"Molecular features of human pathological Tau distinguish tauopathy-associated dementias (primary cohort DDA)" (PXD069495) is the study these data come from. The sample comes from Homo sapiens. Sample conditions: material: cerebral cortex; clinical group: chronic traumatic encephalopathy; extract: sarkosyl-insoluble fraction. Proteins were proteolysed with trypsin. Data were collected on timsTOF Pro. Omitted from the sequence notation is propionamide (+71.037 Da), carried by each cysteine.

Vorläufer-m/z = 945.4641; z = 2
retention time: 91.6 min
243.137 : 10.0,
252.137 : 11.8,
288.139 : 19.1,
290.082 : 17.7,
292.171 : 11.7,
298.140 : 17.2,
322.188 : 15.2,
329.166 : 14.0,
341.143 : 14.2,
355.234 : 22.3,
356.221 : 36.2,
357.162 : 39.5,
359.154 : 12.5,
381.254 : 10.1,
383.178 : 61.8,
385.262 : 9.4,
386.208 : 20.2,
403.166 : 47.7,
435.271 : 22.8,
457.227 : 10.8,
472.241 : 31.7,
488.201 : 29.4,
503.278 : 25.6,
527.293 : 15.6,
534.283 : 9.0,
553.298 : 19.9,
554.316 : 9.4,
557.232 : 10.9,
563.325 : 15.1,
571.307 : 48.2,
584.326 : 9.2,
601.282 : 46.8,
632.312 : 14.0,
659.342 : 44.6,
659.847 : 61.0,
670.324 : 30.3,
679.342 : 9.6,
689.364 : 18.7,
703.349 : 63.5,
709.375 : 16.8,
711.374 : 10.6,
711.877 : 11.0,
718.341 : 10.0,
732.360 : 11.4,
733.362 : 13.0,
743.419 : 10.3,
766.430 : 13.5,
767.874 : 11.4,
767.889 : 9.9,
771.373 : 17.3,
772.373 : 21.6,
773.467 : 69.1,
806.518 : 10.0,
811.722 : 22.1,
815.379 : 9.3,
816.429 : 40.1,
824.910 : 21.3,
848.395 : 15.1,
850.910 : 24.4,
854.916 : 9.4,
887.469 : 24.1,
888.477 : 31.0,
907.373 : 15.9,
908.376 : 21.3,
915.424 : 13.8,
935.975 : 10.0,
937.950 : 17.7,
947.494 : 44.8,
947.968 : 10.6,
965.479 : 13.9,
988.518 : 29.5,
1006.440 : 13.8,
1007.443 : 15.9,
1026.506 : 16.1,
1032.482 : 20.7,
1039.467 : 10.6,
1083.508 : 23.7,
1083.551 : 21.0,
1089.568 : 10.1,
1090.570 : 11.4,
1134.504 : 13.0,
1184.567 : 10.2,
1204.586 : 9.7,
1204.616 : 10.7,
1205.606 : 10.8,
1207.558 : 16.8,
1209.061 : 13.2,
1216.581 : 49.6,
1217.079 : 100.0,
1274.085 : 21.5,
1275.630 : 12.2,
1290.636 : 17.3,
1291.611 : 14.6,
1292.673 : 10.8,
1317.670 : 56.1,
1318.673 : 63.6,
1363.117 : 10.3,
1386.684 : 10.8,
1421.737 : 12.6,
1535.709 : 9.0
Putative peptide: EIILDDDECPLQIFR
Match confidence: 0.90
Molecular formula: C83H132N20O28S | Monoisotopic mass: 1888.9241 Da | Intensity explained: 11% | Cleavages seen: 8 of 14 | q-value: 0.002 | Organism: Homo sapiens
Peaks accounted for:
- y2, 322.188
- y3, 435.271
- y4, 563.325
- y6, 773.467
- y7, 947.494
- y12(2+), 767.874
- b2, 243.137
- b3, 356.221
- b5, 584.326
Another precursor seems to contribute: ICDPGLTSFEPEALGNLVEGM(+15.99)DFHR/3 at m/z 945.44, with b2 288.139, b3 403.166, b6 670.324, b7 771.373, y7 907.373, y8 1006.440